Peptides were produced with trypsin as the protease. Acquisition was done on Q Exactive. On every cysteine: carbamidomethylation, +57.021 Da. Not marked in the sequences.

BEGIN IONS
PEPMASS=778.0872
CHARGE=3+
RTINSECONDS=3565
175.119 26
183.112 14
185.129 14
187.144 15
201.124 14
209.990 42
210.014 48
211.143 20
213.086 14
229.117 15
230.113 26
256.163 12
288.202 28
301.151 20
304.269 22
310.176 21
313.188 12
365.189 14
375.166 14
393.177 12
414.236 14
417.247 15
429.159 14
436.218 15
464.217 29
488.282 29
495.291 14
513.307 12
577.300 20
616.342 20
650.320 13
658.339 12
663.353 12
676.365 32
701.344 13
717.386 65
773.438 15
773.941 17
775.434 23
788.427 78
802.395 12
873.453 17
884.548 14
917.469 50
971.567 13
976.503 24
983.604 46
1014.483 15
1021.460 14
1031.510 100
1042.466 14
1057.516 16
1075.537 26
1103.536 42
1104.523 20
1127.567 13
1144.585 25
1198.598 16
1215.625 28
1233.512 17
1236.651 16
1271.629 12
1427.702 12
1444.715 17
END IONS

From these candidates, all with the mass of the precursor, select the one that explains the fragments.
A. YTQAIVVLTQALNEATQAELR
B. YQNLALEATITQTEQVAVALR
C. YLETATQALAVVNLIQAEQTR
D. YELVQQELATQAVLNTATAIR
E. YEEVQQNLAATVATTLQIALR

It is A, YTQAIVVLTQALNEATQAELR.

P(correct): 99%
Interpreted peaks:
y1 175.119
y2 288.202
y3 417.247
y4 488.282
y5 616.342
y6 717.386
y7 788.427
y8 917.469
y9 1031.510
y10 1144.585
y11 1215.625
y13 1444.715
b3 393.177
b4 464.217
b5 577.300
b6 676.365
b7 775.434
y9-NH3 1014.483
y10-NH3 1127.567
y11-NH3 1198.598
y12-H2O++ 663.353
y13-NH3 1427.702
b3-H2O 375.166
b9-H2O 971.567
a4 436.218
int AI 185.129
int TQ 230.113
int TQA 301.151
int QAI 313.188
int TQAI 414.236